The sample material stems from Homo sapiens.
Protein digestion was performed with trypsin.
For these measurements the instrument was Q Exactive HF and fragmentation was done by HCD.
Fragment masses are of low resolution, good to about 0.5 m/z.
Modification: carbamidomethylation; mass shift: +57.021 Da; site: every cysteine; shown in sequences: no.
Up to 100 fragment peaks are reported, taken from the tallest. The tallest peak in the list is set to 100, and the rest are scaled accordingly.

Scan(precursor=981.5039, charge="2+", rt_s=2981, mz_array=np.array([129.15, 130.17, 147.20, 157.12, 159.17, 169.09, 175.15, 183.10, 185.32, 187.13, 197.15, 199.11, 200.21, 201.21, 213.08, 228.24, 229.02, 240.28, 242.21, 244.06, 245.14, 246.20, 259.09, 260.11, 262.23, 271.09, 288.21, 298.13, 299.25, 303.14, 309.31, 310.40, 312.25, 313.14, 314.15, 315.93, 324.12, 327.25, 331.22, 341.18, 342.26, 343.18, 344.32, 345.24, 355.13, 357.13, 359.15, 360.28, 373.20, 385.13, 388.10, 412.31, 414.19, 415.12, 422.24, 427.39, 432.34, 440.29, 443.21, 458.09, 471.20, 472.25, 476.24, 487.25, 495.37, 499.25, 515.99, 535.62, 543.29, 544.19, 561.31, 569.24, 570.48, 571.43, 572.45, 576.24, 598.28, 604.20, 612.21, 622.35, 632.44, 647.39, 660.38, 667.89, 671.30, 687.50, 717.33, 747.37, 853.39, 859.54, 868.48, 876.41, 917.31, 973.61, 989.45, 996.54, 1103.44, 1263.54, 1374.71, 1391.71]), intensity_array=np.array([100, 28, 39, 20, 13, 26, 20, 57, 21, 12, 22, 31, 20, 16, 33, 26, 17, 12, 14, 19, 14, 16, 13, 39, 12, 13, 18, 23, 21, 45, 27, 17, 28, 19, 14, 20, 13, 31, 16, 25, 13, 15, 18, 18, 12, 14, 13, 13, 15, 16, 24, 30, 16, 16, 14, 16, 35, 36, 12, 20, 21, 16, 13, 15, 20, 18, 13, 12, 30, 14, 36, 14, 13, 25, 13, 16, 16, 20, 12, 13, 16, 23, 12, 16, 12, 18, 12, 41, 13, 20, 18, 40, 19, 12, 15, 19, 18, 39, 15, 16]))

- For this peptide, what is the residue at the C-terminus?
  K = lysine.

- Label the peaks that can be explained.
  y1-H2O 129.15, y1 147.20, b2 228.24, y2 246.20, y3 303.14, b3-H2O 309.31, b3 327.25, a4 412.31, b4-H2O 422.24, y4 432.34, b4 440.29, y9 2+ 495.37, y5 561.31, b5 571.43, y11 2+ 632.44, y6 660.38, y7 747.37, b7 859.54, y8 876.41, b8 973.61, y9 989.45, y10 1103.44, y11 1263.54, y12 1391.71

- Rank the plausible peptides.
  1. KVVLMQCNIESVEEGVK - 99%

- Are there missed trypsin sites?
  Missed sites: 1, after K1.

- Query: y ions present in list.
  y1, y2, y3, y4, y5, y6, y7, y8, y9, y10, y11 and y12.

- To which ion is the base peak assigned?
  m/z 129.15 is y1-H2O: the last residue (K), charge 1+ after loss of water.